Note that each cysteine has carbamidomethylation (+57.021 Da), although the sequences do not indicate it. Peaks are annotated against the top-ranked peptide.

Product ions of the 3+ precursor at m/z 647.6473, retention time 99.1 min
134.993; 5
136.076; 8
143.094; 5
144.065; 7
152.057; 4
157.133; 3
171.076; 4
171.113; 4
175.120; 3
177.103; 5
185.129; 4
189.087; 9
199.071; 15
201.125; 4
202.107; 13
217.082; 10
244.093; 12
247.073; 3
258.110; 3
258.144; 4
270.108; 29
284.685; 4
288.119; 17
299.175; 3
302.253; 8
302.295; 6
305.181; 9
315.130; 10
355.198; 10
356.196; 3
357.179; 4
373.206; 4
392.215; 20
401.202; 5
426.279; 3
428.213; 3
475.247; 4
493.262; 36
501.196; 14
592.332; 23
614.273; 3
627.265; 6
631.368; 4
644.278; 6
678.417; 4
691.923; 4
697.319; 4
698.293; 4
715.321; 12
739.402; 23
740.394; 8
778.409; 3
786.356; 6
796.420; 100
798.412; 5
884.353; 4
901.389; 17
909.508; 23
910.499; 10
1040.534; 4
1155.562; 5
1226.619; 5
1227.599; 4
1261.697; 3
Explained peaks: 305.181 -> y3, 392.215 -> y4, 493.262 -> y5, 592.332 -> y6, 739.402 -> y7, 796.420 -> y8, 909.508 -> y9, 1040.534 -> y10, 1155.562 -> y11, 1226.619 -> y12, 217.082 -> b2, 288.119 -> b3, 401.202 -> b4, 644.278 -> b6, 715.321 -> b7, 786.356 -> b8, 901.389 -> b9, 475.247 -> y5-H2O, 778.409 -> y8-H2O, 199.071 -> b2-H2O, 270.108 -> b3-H2O, 627.265 -> b6-NH3, 697.319 -> b7-H2O, 698.293 -> b7-NH3, 884.353 -> b9-NH3, 189.087 -> a2, 373.206 -> a4, 157.133 -> int AI-CO, 171.113 -> int LG, 185.129 -> int AI, 201.125 -> int VT, 244.093 -> int NE, 247.073 -> int DM, 258.110 -> int AAD, 315.130 -> int NEA, 357.179 -> int INE, 428.213 -> int AINE
Suggested sequence: DTAINEAADMLGFVTSGTK (firm)
PTMs: none | Formula: C82H133N21O31S | Calculated monoisotopic mass: 1939.9197 Da | Precursor error: +0.2 ppm | Explained intensity: 75% | Protein: Profilin (PFN1, D8LT76) | Residues: 56-74 | Neutral mass: 1939.920 Da

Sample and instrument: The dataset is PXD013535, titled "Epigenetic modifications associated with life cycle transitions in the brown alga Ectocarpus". Sample organism: Ectocarpus siliculosus. Sample conditions: strain: Ec32; material: histones from isolated nuclei; extract: acid-extracted histones, SDS-PAGE gel band, protease digest. Digestion protease: trypsin. Acquisition: HCD on Q Exactive HF-X.